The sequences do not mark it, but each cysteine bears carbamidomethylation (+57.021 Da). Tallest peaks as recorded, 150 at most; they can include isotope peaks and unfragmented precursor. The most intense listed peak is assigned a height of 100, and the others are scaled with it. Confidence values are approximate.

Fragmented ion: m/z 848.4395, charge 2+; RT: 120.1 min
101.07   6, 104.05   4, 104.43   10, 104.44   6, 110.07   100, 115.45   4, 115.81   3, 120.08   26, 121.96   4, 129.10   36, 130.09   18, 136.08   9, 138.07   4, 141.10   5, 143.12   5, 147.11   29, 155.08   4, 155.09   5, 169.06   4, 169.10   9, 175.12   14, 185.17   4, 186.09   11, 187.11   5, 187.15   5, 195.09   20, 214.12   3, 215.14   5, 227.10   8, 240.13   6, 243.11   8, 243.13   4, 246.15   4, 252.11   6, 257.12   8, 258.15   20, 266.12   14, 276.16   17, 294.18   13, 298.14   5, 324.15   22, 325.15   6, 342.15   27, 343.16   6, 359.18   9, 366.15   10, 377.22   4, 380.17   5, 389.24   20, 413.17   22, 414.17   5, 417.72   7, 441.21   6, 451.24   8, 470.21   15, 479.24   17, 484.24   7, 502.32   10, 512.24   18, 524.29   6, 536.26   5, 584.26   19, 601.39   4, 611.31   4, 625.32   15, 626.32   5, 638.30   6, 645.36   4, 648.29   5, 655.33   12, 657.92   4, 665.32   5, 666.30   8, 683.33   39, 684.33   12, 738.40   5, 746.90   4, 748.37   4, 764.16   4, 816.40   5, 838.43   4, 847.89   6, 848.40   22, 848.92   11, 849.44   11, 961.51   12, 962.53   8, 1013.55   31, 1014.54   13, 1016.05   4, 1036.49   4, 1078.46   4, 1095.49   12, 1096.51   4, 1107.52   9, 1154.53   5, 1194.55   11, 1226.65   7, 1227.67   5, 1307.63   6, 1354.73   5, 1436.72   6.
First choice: GFHQNVPAEDVIIEK, 0.99
Mods: none
Formula: C76H118N20O24
Error: +1.0 ppm
Bond coverage: 9 of 14
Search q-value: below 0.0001
Protein: Peptidyl-prolyl cis-trans isomerase (L490_1506, A0ABR4RAL3)
Protein positions: 194-208
Taxon: Bordetella bronchiseptica
Stretches of unproven order: G1-H3, P7-D10
Annotation: 147.11 -> y1, 276.16 -> y2, 389.24 -> y3, 502.32 -> y4, 601.39 -> y5, 1013.55 -> y9, 1226.65 -> y11, 1354.73 -> y12, 342.15 -> b3, 470.21 -> b4, 584.26 -> b5, 683.33 -> b6, 1095.49 -> b10, 1194.55 -> b11, 1307.63 -> b12, 129.10 -> y1-H2O, 130.09 -> y1-NH3, 258.15 -> y2-H2O, 324.15 -> b3-H2O, 665.32 -> b6-H2O, 666.30 -> b6-NH3, 1078.46 -> b10-NH3, 655.33 -> a6, 141.10 -> int. PA-CO, 169.10 -> int. PA, 214.12 -> int. NV, 215.14 -> int. IE-CO, 243.11 -> int. QN, 243.13 -> int. IE, 266.12 -> int. HQ, 298.14 -> int. PAE, 380.17 -> int. HQN, 413.17 -> int. PAED, 512.24 -> int. PAEDV, 625.32 -> int. PAEDVI, 101.07 -> immonium Q, 110.07 -> immonium H, 120.08 -> immonium F, 325.15 -> b3-H2O isotope, 343.16 -> b3 isotope, 626.32 -> int. PAEDVI isotope, 684.33 -> b6 isotope
Further peaks fit a co-eluting peptide: HGGNLGQEGSVAFM(+15.99)FK, 2+, precursor 847.90. Ions: 195.09 -> b2, 252.11 -> b3, 294.18 -> y2, 366.15 -> b4, 441.21 -> y3, 479.24 -> b5, 536.26 -> b6, 1107.52 -> b12

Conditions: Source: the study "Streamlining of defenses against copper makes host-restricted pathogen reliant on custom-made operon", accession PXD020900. Source organism: Bordetella bronchiseptica. The study examines how Bordetella species cope with copper excess. Bacteria grown in Stainer-Scholte medium with or without 2 mM CuSO4 were analysed by shotgun proteomics of soluble and insoluble fractions to find copper-induced proteins. French press lysis; ultracentrifugation into soluble and insoluble fractions; short SDS-PAGE stacking, one gel slice per sample, in-gel trypsin digestion; nanoLC C18 500 mm, 170 min gradient; Q Exactive HCD top-15 DDA. Sample conditions: material: cells; medium: Stainer-Scholte medium. Proteins were proteolysed with trypsin. Instrument for these spectra: Q Exactive.